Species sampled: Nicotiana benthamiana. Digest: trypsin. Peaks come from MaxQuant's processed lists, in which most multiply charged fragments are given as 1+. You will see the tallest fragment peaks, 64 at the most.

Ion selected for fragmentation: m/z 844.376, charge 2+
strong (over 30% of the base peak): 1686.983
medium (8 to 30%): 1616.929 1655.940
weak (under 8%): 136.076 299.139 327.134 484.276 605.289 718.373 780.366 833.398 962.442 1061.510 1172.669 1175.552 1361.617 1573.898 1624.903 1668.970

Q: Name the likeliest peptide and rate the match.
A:
* YYGENVEDIEEATR, probability 99%

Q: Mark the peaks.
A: 136.076 (imm. Y), 299.139 (a2), 327.134 (b2), 605.289 (y5), 718.373 (y6), 833.398 (y7), 962.442 (y8), 1061.510 (y9), 1175.552 (y10), 1361.617 (y12)

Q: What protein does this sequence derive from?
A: Isoflavone 2'-hydroxylase-like (LOC104242824, A0A1U7YBQ6, Nicotiana sylvestris), residues 199 to 212; it is shared, with other genes numbering 2.